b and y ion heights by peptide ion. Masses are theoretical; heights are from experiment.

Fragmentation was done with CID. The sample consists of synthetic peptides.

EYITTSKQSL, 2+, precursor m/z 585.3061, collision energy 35
• 219.134;1700 "y2"
• 293.113;2900 "b2"
• 347.193;600 "y3"
• 382.711;200 "y7^2"
• 406.197;1500 "b3"
• 439.253;800 "y8^2"
• 475.287;2300 "y4"
• 476.243;600 "b8^2"
• 507.245;1100 "b4"
• 519.759;10000 "b9^2"
• 520.785;1100 "y9^2"
• 562.320;6001 "y5"
• 608.293;300 "b5"
• 663.367;4800 "y6"
• 695.325;500 "b6"
• 764.415;8398 "y7"
• 823.420;900 "b7"
• 877.499;2800 "y8"
• 951.478;2000 "b8"
• 1038.510;800 "b9"

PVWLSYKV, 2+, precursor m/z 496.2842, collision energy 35
• 197.128;2500 "b2"
• 246.181;800 "y2"
• 383.208;2800 "b3"
• 398.224;200 "y6^2"
• 409.245;1300 "y3"
• 437.745;5601 "b7^2"
• 447.758;1000 "y7^2"
• 583.324;700 "b5"
• 609.361;2200 "y5"
• 746.387;1899 "b6"
• 795.440;10000 "y6"
• 874.482;1801 "b7"
• 894.508;600 "y7"

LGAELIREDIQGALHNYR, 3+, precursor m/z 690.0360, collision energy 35
• 242.150;700 "b3"
• 295.146;1899 "y4^2"
• 338.182;1000 "y2"
• 351.688;900 "y5^2"
• 371.193;1000 "b4"
• 387.206;600 "y6^2"
• 415.717;1600 "y7^2"
• 441.756;300 "b8^2"
• 452.225;3501 "y3"
• 479.746;600 "y8^2"
• 484.277;900 "b5"
• 499.269;2200 "b9^2"
• 536.288;4199 "y9^2"
• 555.811;600 "b10^2"
• 589.284;9702 "y4"
• 593.802;600 "y10^2"
• 597.361;600 "b6"
• 619.841;1200 "b11^2"
• 648.351;2000 "b12^2"
• 658.323;900 "y11^2"
• 683.870;300 "b13^2"
• 702.368;4600 "y5"
• 736.374;2400 "y12^2"
• 740.412;600 "b14^2"
• 753.462;500 "b7"
• 773.405;2100 "y6"
• 792.916;4600 "y13^2"
• 808.941;600 "b15^2"
• 830.427;10000 "y7"
• 849.458;4900 "y14^2"
• 865.963;1899 "b16^2"
• 882.504;700 "b8"
• 913.979;1600 "y15^2"
• 947.495;1000 "b17^2"
• 949.498;2700 "y16^2"
• 958.485;2800 "y8"
• 978.008;4600 "y17^2"
• 997.531;6802 "b9"
• 1071.569;500 "y9"
• 1110.615;3000 "b10"
• 1238.674;1000 "b11"
• 1295.695;300 "b12"
• 1315.639;100 "y11"
• 1366.733;700 "b13"
• 1479.817;600 "b14"

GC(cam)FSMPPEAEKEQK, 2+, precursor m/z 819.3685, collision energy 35
• 275.171;100 "y2"
• 365.128;100 "b3"
• 404.214;100 "y3"
• 452.160;300 "b4"
• 479.746;200 "y8^2"
• 528.272;800 "y9^2"
• 532.309;400 "y4"
• 583.200;400 "b5"
• 593.792;200 "y10^2"
• 637.308;300 "y11^2"
• 661.352;200 "y5"
• 680.253;200 "b6"
• 682.286;400 "b12^2"
• 710.842;500 "y12^2"
• 732.389;500 "y6"
• 746.316;200 "b13^2"
• 777.306;700 "b7"
• 790.858;300 "y13^2"
• 861.431;300 "y7"
• 906.348;200 "b8"
• 958.484;700 "y8"
• 977.386;200 "b9"
• 1055.537;10000 "y9"
• 1106.428;300 "b10"
• 1186.577;800 "y10"
• 1234.523;200 "b11"
• 1273.609;500 "y11"
• 1363.566;400 "b12"
• 1420.678;100 "y12"
• 1491.624;300 "b13"